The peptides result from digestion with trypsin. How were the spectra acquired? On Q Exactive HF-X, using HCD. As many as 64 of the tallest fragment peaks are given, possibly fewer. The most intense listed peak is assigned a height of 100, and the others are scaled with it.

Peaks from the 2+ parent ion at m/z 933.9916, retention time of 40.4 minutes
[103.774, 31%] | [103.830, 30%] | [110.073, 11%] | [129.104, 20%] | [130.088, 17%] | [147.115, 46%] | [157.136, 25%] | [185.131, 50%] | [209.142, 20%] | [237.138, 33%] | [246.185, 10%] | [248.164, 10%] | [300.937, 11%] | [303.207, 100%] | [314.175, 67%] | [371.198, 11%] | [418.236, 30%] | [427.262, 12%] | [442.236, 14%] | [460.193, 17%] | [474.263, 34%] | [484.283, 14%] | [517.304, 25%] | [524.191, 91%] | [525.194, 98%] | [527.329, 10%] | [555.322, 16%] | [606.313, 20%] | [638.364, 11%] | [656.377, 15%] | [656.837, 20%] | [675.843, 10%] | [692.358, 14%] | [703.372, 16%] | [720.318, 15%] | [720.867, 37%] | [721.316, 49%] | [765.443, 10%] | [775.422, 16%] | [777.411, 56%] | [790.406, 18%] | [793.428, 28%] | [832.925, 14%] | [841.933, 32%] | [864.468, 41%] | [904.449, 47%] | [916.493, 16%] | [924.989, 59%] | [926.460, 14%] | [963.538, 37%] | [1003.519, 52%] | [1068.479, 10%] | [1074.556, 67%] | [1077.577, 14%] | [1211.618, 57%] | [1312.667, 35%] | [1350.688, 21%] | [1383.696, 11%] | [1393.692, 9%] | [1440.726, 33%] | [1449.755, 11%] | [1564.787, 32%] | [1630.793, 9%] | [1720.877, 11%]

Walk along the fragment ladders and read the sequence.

Precursor: m/z 933.9916; charge: 2+; neutral mass: 1865.969 Da.

y fragments, read from the C-terminus, starting with one water and one proton (19.018):
y1 147.115: +128.097 = K
y2 246.185: +99.070 = V
y3 303.207: +57.022 = G
y4 418.236: +115.029 = D
y5 517.304: +99.068 = V
y? 703.372: +186.068 = a gap that could be W, or A + D, or E + G
y? 790.406: +87.034 = S
y? 904.449: +114.043 = N
y? 1003.519: +99.070 = V
y? 1074.556: +71.037 = A
y? 1211.618: +137.062 = H
y? 1312.667: +101.049 = T
y? 1383.696: +71.029 = A
y? 1440.726: +57.030 = G
MH+ - last y ion: 426.25 = an open gap

The b series goes from the N-terminus, and its starting value is a proton (1.007):
b2 185.131: +184.124 = a gap that could be A + L/I
b3 314.175: +129.044 = E
b4 427.262: +113.087 = L/I
b5 484.283: +57.021 = G
b6 555.322: +71.039 = A
b8 793.428: +238.106 = a gap that could be H + T
b9 864.468: +71.040 = A
b10 963.538: +99.070 = V
b11 1077.577: +114.039 = N
b? 1350.688: +273.111 = a gap that could be C(+57.02) + L/I, or S + W
b? 1449.755: +99.067 = V
b? 1564.787: +115.032 = D
b? 1720.877: +156.090 = a gap that could be R, or G + V
From the final b ion to the whole peptide (MH+ minus water): 128.09 = K

So far the sequence reads [gap 184.124]ELGATHAVNS[gap 186.068]VDGVK, with masses in place of the unread parts. Read L as L or I.

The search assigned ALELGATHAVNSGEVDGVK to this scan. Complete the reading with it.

184.124: AL, 184.121 by calculation
186.068: GE, 186.064 by calculation
Whole peptide: calculated 1865.948 Da, measured 1865.969.

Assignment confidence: 99%
Peaks accounted for:
110.073	immonium H
129.104	y1-18
130.088	y1-17
147.115	y1
157.136	a2
185.131	b2
246.185	y2
303.207	y3
314.175	b3
371.198	internal-ELGA
418.236	y4
427.262	b4
484.283	b5
517.304	y5
527.329	a6
555.322	b6
606.313	y12^2
638.364	b7-18
656.837	y13^2
675.843	b14^2
692.358	y14^2
703.372	y7
720.867	y15^2
775.422	b8-18
777.411	y16^2
790.406	y8
793.428	b8
832.925	y17-18^2
841.933	y17^2
864.468	b9
904.449	y9
924.989	precursor-18^2
963.538	b10
1003.519	y10
1074.556	y11
1077.577	b11
1211.618	y12
1312.667	y13
1350.688	b14
1383.696	y14
1440.726	y15
1449.755	b15
1564.787	b16
1720.877	b18